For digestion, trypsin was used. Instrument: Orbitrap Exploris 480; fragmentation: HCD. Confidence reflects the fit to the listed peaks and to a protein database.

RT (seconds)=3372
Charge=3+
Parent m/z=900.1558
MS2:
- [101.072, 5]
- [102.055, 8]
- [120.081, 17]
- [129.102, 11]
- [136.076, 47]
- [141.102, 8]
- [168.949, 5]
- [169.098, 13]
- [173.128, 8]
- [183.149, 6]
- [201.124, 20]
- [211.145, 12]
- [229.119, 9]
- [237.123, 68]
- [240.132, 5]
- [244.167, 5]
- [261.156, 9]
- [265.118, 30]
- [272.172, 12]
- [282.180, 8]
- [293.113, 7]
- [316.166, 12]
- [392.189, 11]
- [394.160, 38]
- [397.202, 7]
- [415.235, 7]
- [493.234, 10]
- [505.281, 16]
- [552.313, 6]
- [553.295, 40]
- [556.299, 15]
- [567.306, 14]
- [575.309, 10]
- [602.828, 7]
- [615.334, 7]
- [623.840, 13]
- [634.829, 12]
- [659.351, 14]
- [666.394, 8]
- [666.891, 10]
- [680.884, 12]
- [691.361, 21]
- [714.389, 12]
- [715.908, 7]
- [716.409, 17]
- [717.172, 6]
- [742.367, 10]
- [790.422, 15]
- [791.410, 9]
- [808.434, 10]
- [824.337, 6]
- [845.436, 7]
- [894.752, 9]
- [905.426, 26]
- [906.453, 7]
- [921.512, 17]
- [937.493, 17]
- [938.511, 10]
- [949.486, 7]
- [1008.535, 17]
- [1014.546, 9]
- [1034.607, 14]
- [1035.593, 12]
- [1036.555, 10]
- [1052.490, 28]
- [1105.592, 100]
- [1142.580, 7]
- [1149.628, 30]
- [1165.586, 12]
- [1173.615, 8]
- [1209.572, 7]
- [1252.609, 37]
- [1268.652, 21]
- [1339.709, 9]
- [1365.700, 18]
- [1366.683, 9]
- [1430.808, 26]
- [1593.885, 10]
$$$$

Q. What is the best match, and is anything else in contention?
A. LSGLSNVHLIDPLAYPAFVWLMNK
Estimated confidence: confident, 99%
Alternatives: n/a

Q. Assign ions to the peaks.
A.
120.081	immonium F
129.102	y1-H2O
136.076	immonium Y
141.102	internal PA-CO
169.098	internal PA
173.128	a2
183.149	internal PL-CO
201.124	b2
211.145	internal PL
229.119	internal ID
240.132	b3-H2O
261.156	y2
282.180	internal PLA
316.166	internal PAF
392.189	y3
415.235	internal PAFV
505.281	y4
553.295	y9++
575.309	b11++
615.334	b12-NH3++
623.840	b12++
634.829	y10++
691.361	y5
715.908	b14++
790.422	y6
791.410	b8-NH3
808.434	b8
921.512	b9
937.493	y7
1008.535	y8
1014.546	y17++
1034.607	b10
1105.592	y9
1149.628	b11
1268.652	y10
1339.709	y11
1430.808	b14
1593.885	b15

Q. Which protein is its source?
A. UDP-N-acetylglucosamine 2-epimerase (non-hydrolyzing) (Celly_2629, F0R9V1, Cellulophaga lytica), residues 259 to 282.

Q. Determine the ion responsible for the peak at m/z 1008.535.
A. That's y8 at m/z 1008.535, in other words the last 8 residues (AFVWLMNK), charge 1+.